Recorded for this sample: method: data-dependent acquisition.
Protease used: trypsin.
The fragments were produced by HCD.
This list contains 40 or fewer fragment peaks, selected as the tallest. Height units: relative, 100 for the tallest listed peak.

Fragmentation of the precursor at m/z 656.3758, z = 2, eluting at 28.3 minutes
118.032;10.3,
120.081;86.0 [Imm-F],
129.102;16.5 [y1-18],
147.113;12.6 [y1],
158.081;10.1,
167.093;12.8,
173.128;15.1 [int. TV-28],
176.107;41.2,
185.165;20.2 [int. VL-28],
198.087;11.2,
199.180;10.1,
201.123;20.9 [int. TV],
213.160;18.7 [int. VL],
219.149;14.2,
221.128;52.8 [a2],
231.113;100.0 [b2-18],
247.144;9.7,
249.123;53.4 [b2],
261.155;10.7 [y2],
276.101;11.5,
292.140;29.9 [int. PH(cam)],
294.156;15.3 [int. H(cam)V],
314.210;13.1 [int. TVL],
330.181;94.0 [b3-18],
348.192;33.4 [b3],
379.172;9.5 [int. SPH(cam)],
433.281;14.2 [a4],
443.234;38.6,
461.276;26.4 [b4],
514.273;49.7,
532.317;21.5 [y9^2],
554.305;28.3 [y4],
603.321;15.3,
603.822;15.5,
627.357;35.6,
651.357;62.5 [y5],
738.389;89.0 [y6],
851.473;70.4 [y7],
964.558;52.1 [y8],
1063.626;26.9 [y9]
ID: FTVLISPH(cam)VNK 75%
Observed mass: 1310.737 Da